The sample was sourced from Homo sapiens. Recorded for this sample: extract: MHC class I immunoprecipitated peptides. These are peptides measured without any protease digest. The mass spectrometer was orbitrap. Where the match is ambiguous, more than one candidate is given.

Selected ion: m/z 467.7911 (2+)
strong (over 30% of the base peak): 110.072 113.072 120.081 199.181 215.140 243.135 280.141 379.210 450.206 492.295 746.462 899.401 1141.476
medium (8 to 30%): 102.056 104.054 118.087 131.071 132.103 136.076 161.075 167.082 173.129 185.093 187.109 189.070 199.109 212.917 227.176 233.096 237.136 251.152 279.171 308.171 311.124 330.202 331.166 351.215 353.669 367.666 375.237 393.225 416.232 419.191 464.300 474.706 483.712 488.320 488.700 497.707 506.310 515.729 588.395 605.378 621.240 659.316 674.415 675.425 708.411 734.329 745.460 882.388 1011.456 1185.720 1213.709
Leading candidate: ILAAHVPTL
Estimated confidence: 95%
Modified residues: none; Theoretical neutral mass: 933.5648 Da; Bond coverage: 4 of 8; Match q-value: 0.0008; Protein: ATP synthase F(1) complex subunit delta, mitochondrial (ATP5F1D, P30049); Protein positions: 69-77
Matched peaks: 110.072 (imm. H), 132.103 (y1), 199.181 (a2), 215.140 (y2-H2O), 227.176 (b2), 330.202 (y3), 506.310 (b5), 605.378 (b6), 708.411 (y7)